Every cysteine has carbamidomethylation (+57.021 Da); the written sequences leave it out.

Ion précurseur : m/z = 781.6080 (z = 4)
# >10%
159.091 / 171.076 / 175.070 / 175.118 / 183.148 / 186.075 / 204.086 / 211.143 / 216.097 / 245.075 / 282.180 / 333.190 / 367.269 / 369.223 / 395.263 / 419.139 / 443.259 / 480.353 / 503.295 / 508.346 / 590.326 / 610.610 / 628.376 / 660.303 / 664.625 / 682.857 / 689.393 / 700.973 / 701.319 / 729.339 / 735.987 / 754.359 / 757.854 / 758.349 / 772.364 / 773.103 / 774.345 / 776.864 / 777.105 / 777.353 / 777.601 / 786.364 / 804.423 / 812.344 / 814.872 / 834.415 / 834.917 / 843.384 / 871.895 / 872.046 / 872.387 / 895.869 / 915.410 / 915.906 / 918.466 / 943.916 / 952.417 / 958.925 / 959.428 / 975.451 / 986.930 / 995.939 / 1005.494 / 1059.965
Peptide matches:
- SSEDLKPCDTSSTHTGSISQSNDVSGIWK [90%]
Elemental formula: C128H203N37O52S | Theoretical neutral mass: 3122.4099 Da | Matched intensity: 38% | Cleavages seen: 12 of 28 | Neutral mass: 3122.403 Da | Residues the ladder does not order: E3-D4, L5-S17, G26-I27, W28-K29
Assignments:
* 777.601 = parent-NH3++++ 13C
* 777.353 = parent-NH3++++
* 590.326 = y5
* 333.190 = y2
* 777.105 = parent-H2O++++
* 1005.494 = y9
* 918.466 = y8
* 804.423 = y7
* 175.070 = b2
* 689.393 = y6
* 159.091 = immonium W
* 952.417 = b18++
* 419.139 = b4
* 895.869 = b17++
* 503.295 = y4
* 986.930 = b19-H2O++
* 1059.965 = b20++
* 812.344 = b23+++
* 995.939 = b19++
* 735.987 = b21+++

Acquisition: Cleavage enzyme: trypsin. The fragmentation method was HCD.